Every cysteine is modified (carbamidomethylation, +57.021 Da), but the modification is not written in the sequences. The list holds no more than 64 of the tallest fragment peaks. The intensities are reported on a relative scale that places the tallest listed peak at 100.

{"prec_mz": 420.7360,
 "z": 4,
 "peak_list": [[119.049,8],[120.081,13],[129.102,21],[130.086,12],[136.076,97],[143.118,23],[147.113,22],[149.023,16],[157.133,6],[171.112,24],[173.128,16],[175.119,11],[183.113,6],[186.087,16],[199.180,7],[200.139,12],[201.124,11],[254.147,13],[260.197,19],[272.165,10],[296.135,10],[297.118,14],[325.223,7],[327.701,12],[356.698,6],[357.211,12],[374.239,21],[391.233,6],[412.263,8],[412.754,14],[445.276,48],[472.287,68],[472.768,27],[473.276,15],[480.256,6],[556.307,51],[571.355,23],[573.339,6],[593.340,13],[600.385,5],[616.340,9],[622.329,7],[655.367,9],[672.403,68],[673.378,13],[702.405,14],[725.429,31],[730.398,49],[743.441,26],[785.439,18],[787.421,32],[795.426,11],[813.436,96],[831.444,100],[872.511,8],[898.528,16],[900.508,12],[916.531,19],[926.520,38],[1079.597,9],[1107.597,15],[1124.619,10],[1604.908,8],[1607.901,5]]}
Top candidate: TGHALLHTLYQANLK [0.99]
Molecular formula: C76H122N22O21 | Monoisotopic mass: 1678.9155 Da | Precursor error: -0.4 ppm | Explained intensity: 52% | Residues the ladder does not order: T1-H3, A4-L5
Ions assigned:
129.102: y1-H2O
130.086: y1-NH3
136.076: imm Y
147.113: y1
186.087: AN internal
260.197: y2
296.135: b3
356.698: b7-H2O++
357.211: y3-NH3
374.239: y3
445.276: y4
472.768: b9++
480.256: b5
556.307: y5-NH3
573.339: y5
593.340: b6
702.405: a7
730.398: b7
813.436: b8-H2O
831.444: b8
926.520: b9-H2O
1079.597: a10
1107.597: b10

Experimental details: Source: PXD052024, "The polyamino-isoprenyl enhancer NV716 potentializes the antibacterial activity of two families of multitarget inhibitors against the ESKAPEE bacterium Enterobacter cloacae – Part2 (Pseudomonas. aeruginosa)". Species of origin: Pseudomonas aeruginosa BWHPSA046. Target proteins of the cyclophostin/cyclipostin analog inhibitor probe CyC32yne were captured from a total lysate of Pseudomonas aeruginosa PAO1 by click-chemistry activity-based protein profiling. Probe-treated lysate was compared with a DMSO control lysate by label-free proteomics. The sample: strain: PAO1; material: total cell lysate; extract: streptavidin enrichment of desthiobiotin-clicked proteins. Digestion of the proteins employed trypsin. Measurements were performed with Q Exactive Plus as the instrument. Processing: isotope clusters collapsed and converted to charge 1; other peaks left as measured.